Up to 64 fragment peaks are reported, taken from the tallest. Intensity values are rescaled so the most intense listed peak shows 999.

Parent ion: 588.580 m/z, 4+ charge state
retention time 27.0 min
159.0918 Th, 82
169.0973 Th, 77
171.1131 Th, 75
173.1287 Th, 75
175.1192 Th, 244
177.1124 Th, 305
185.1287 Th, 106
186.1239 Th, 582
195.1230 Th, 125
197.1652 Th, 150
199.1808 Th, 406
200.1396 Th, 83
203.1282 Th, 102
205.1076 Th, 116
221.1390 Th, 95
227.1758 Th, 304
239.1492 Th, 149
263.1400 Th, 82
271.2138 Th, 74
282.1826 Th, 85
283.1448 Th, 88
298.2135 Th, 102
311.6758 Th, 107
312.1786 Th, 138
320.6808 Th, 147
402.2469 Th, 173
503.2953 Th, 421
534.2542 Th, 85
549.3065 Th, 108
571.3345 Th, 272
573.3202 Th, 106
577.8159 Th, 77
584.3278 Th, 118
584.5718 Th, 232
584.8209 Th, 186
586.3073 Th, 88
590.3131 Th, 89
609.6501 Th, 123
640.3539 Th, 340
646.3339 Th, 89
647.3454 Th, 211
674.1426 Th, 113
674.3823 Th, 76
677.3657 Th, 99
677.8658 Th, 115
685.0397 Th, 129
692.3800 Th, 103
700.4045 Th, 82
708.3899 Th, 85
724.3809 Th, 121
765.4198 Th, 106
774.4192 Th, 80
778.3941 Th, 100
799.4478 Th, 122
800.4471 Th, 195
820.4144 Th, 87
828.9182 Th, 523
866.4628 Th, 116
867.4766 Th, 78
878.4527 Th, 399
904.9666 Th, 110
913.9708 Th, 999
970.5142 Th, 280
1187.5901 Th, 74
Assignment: K[Carbamidomethyl]LLIAVTSDRGLC[Carbamidomethyl]GAVHTGVAR (60%); alternatively [Carbamidomethyl]-KLLIAVTSDRGLC[Carbamidomethyl]GAVHTGVAR (30%)
Protein: ATP synthase subunit gamma, mitochondrial (ATPsyngamma, O01666)
Residues: 93-114
Species: Drosophila melanogaster
Annotation under the best match: y18++ 913.9708, y16++ 828.9182, y5 503.2953, internal-LL-CO 199.1808, y17++ 878.4527, y6 640.3539, internal-LL 227.1758, y19++ 970.5142, y1 175.1192, y19+++ 647.3454, y4 402.2469, y6++ 320.6808, y20+++ 685.0397, y18+++ 609.6501, precursor-NH3++++ 584.3278, y13++ M+1 677.8658, y18-H2O++ 904.9666, y6-H2O++ 311.6758, internal-IA 185.1287, internal-LIA 298.2135, y15++ 778.3941, y13++ 677.3657, y12-H2O++ 590.3131, b2-NH3 282.1826, y9 867.4766, internal-AV 171.1131, a2 271.2138

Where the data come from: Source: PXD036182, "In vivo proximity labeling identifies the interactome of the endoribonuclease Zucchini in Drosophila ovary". Sample source (organism): Drosophila melanogaster. Experimental condition: material: ovary; genotype: transgenic Zucchini-TurboID; treatment: bait: Zucchini-TurboID; extract: streptavidin-enriched biotinylated peptides. The protease used was trypsin. Acquisition: HCD on Orbitrap Eclipse.